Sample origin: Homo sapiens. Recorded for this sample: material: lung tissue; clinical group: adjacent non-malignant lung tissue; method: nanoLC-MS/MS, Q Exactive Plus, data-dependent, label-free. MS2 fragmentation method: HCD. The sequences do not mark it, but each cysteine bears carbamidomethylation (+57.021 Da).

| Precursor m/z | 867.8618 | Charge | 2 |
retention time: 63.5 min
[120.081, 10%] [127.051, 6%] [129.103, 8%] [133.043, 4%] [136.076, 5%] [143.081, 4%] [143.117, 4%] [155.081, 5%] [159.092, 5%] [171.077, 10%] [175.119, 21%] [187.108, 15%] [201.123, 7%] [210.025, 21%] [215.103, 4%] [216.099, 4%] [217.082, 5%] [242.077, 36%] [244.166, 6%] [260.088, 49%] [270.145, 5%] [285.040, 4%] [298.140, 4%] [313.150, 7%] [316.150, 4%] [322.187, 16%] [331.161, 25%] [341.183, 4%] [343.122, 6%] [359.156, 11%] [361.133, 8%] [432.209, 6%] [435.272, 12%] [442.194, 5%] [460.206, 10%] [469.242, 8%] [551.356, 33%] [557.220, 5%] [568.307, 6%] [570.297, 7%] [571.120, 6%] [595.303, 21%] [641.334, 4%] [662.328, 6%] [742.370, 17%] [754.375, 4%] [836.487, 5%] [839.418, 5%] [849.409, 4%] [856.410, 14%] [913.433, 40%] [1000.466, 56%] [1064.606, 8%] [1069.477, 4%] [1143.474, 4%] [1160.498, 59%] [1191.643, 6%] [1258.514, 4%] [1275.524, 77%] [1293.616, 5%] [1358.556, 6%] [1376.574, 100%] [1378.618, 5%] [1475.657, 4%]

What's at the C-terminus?
It is arginine (R).

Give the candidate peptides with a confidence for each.
GSN[Deamidated]VTDCSGNFCLFR - secure

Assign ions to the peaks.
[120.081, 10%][imm. F] [127.051, 6%][b2-H2O] [129.103, 8%][?] [133.043, 4%][imm. C(cam)] [136.076, 5%][?] [143.081, 4%][?] [143.117, 4%][?] [155.081, 5%][?] [159.092, 5%][?] [171.077, 10%][?] [175.119, 21%][y1] [187.108, 15%][int. N[Deamidated]V-CO] [201.123, 7%][int. VT] [210.025, 21%][?] [215.103, 4%][int. N[Deamidated]V] [216.099, 4%][?] [217.082, 5%][int. TD] [242.077, 36%][b3-H2O] [244.166, 6%][?] [260.088, 49%][b3] [270.145, 5%][?] [285.040, 4%][?] [298.140, 4%][int. N[Deamidated]VT-H2O] [313.150, 7%][?] [316.150, 4%][int. N[Deamidated]VT] [322.187, 16%][y2] [331.161, 25%][a4] [341.183, 4%][?] [343.122, 6%][?] [359.156, 11%][b4] [361.133, 8%][?] [432.209, 6%][a5] [435.272, 12%][y3] [442.194, 5%][b5-H2O] [460.206, 10%][b5] [469.242, 8%][?] [551.356, 33%][?] [557.220, 5%][b6-H2O] [568.307, 6%][?] [570.297, 7%][?] [571.120, 6%][?] [595.303, 21%][y4] [641.334, 4%][?] [662.328, 6%][?] [742.370, 17%][y5] [754.375, 4%][?] [836.487, 5%][?] [839.418, 5%][?] [849.409, 4%][?] [856.410, 14%][y6] [913.433, 40%][y7] [1000.466, 56%][y8] [1064.606, 8%][?] [1069.477, 4%][?] [1143.474, 4%][y9-NH3] [1160.498, 59%][y9] [1191.643, 6%][?] [1258.514, 4%][?] [1275.524, 77%][y10] [1293.616, 5%][?] [1358.556, 6%][y11-H2O] [1376.574, 100%][y11] [1378.618, 5%][?] [1475.657, 4%][?]

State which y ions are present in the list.
y1, y2, y3, y4, y5, y6, y7, y8, y9, y10 and y11.

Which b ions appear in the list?
b3, b4 and b5.

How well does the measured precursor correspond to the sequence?
Against the calculated m/z of 867.8642, the error is -2.7 ppm.

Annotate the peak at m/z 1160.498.
The peak at m/z 1160.498 comes from y9, that is, the last 9 residues (CSGNFCLFR), charge 1+.